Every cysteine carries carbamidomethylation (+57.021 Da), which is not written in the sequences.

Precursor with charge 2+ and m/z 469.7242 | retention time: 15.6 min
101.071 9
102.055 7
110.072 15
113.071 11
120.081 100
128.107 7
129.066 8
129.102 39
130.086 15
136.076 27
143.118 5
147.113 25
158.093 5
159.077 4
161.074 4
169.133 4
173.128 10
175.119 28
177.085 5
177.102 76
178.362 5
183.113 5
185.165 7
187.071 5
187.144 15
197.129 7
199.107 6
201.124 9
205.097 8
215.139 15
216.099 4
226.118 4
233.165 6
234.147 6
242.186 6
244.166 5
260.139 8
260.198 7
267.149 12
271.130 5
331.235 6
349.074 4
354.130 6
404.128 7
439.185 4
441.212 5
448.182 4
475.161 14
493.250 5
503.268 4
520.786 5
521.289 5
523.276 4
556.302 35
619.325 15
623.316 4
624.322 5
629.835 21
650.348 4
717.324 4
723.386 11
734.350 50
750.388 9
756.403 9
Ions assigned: 120.081 (immonium F), 177.102 (a2), 734.350 (y6), 129.102 (y1-H2O), 147.113 (y1), 130.086 (y1-NH3), 619.325 (y5), 475.161 (int(DCQA)), 101.071 (immonium Q), 205.097 (b2), 260.198 (y2), 331.235 (y3), 242.186 (y2-H2O), 441.212 (y7^2), 717.324 (y6-NH3)
Leading candidate: GFDCQALK [99%]
Elemental formula: C40H63N11O13S
Mass error: +1.2 ppm
Explained intensity: 48%
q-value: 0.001
Protein: Response regulator (VC_A1086, Q9KKL7)
Protein positions: 512-519
Neutral mass: 937.434 Da
Residues the ladder does not order: C4-Q5

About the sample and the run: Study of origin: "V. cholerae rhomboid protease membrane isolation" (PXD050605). Sample source (organism): Vibrio cholerae O1 biovar El Tor str. N16961. Cells lysed by French Press, membranes pelleted by ultracentrifugation, SDS-PAGE gel cut into 10 bands, in-gel trypsin digestion, nanoLC-MS/MS on Orbitrap Fusion Lumos, data-dependent acquisition. Sample conditions: strain: N16961; material: membrane fraction; fraction: gel band 10. Proteolysis: trypsin. The peptides were measured on Orbitrap Fusion Lumos.